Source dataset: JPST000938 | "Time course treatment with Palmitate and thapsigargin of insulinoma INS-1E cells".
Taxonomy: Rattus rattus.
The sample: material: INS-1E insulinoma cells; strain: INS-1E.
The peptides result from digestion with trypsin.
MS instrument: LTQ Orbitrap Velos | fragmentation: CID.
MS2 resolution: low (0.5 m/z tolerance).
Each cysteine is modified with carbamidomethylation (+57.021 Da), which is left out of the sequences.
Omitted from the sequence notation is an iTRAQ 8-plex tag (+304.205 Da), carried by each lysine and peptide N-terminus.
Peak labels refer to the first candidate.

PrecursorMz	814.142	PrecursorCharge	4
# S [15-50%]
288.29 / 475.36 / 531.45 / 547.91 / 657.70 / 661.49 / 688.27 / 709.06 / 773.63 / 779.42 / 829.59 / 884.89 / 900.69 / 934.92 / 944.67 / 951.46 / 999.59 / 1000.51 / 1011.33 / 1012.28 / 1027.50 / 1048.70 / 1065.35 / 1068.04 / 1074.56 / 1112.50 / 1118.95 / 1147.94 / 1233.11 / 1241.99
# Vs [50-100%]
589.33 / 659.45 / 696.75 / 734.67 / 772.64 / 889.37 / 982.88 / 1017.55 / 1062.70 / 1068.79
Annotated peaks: y2 (288.29), y5 (589.33), y6 (688.27), y10 (1017.55), y22^2+ (1241.99), b2 (475.36), b4 (659.45), b5 (772.64), b6 (829.59), b7 (944.67), b15^2+ (982.88), b16^2+ (1062.70), b17^2+ (1118.95), b18^2+ (1147.94), y16-H2O^2+ (884.89), y15-H2O^3+ or y15-NH3^3+ (547.91), y17-NH3^2+ or y17-H2O^2+ (934.92), b5 iso1 (773.63)
Leading candidate: GLLALGDYM(+15.99)NVQCHACIGGTNVGEDIR
P(correct): 0.99
Also possible: nothing close
Calculated mass: 3252.5633 Da
Share of listed intensity explained: 48%
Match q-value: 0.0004
Source protein: Eukaryotic initiation factor 4A-III (Eif4a3, Q3B8Q2)
Location: 125-151
Precursor neutral mass: 3252.539 Da